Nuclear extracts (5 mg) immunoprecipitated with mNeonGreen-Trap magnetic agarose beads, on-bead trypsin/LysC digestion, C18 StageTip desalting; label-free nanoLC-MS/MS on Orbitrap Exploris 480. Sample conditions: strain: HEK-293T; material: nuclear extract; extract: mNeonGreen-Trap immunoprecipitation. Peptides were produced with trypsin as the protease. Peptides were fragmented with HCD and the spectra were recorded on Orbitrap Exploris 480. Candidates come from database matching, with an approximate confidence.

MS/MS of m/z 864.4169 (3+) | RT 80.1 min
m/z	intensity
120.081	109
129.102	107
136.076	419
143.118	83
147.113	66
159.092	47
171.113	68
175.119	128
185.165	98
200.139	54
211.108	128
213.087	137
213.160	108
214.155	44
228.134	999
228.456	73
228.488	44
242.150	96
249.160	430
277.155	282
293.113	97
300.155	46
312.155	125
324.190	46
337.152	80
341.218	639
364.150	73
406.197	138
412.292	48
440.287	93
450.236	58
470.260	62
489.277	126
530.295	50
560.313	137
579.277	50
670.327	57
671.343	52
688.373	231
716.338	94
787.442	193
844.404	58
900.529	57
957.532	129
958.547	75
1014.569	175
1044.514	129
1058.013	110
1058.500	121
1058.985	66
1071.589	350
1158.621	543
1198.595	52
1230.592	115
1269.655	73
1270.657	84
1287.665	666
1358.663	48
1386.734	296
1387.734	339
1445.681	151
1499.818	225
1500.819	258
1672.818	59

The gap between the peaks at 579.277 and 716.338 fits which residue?
The separation is 137.061, consistent with histidine (H) at residue mass 137.059.

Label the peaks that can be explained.
y1 +K = 147.113, y3 +SC = 337.152, y4 +I = 450.236, y5 +E = 579.277, y6 +H = 716.338, y7 +Q = 844.404, y9 +SL = 1044.514, y10 +W = 1230.592, y11 +Q = 1358.663, y12 +S = 1445.681, y14 +NL = 1672.818, y18++ = 1058.013, b2 +IY = 277.155, b3 +E = 406.197, y1-H2O = 129.102, a2 = 249.160, internal PDV = 312.155, internal YEA = 364.150, internal PDVMNL = 670.327, Y immonium = 136.076, W immonium = 159.092

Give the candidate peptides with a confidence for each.
IYEAPDVMNLSQWSLQHEISCK
P(correct): 0.99

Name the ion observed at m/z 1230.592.
The ion y10 gives the peak at m/z 1230.592; it corresponds to the last 10 residues (WSLQHEISCK), charge 1+.

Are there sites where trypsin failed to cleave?
Missed cleavages: none.

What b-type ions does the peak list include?
b2 and b3.

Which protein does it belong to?
Nucleoporin SEH1 (SEH1L, Q96EE3), residues 141 to 162.